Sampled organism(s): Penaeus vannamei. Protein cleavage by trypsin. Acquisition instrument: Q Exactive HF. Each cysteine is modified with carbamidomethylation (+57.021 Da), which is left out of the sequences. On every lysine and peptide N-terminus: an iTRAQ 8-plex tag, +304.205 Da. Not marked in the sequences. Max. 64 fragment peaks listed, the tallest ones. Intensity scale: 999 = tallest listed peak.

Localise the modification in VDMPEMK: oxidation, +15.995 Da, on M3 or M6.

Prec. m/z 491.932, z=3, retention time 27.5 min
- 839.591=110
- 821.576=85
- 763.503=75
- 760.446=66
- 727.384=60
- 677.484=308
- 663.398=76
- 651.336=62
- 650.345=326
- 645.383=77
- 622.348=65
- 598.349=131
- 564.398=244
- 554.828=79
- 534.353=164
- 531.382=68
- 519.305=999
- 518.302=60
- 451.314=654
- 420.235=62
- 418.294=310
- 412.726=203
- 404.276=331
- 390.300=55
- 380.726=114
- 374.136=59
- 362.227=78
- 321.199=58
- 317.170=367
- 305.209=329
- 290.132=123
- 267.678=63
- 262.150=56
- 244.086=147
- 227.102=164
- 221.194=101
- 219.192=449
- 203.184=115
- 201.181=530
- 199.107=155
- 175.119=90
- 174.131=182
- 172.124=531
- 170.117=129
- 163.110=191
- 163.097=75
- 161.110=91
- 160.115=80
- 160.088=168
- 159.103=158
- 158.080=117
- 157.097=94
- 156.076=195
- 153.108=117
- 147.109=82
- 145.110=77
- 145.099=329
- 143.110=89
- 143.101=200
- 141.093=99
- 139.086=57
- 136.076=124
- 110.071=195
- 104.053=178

Checked against y(4)++ at 412.726, y(2) at 598.349 and b(3) at 650.345: M6 fits, no fit for M3. Assigned site M6: VDMPEM(+15.99)K.

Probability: 0.99
Ion assignments:
* 519.305 = b(2)
* 451.314 = y(1)
* 404.276 = b(1)
* 305.209 = intact tag
* 650.345 = b(3)
* 412.726 = y(4)++
* 104.053 = M immonium
* 534.353 = y(2)-CH4SO
* 598.349 = y(2)
* 380.726 = y(4)-CH4SO++
* 663.398 = y(3)-CH4SO
* 760.446 = y(4)-CH4SO
* 622.348 = a(3)
* 727.384 = y(3)
* 374.136 = internal PEM(+15.99)